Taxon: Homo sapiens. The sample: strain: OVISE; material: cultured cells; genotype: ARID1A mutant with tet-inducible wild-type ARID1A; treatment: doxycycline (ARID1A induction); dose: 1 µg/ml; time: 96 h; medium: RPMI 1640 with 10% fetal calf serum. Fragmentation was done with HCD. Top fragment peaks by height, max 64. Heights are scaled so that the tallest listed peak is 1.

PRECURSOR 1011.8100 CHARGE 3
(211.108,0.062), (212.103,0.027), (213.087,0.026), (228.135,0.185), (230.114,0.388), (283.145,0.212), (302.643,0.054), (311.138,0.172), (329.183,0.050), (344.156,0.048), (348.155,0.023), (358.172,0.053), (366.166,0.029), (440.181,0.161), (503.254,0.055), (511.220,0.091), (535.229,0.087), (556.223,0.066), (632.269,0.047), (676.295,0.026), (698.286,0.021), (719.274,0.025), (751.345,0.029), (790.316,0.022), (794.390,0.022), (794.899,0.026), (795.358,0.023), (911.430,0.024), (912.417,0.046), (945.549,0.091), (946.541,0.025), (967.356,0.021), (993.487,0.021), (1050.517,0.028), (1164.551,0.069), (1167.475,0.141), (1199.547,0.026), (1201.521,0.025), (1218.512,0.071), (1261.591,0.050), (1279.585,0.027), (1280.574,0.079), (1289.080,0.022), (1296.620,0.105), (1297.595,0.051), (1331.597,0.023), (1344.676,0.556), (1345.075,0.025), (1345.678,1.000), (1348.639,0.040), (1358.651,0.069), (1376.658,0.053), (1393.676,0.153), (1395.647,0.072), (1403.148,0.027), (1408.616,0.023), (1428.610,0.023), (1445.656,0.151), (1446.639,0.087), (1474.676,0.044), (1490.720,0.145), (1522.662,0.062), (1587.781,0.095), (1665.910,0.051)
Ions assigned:
230.114	y2
344.156	y3
751.345	y7
1199.547	y11
1296.620	y12
1393.676	y13
1490.720	y14
1587.781	y15
794.390	y15²⁺
1403.148	y25²⁺
228.135	b2
329.183	b3
911.430	b7
1331.597	b11
1445.656	b12
212.103	y2-H2O
213.087	y2-NH3
1279.585	y12-NH3
1376.658	y13-NH3
211.108	b2-NH3
1428.610	b12-NH3
358.172	internal QTQ
535.229	internal PHGEN
794.899	y15²⁺+i
Peptide candidates:
#1 VQTQQYYPHGENPPPPGFIMHGNVNPN at M+1: probable
Modified residues: none
Matched intensity: 33%
Backbone bonds with an ion: 12 of 26
Protein: Protein transport protein Sec31A (SEC31A, O94979)
Order not fixed by the main ion series: V1-Q2, Q4-Y7, P8-E11, G17-M20, H21-V24, P26-N27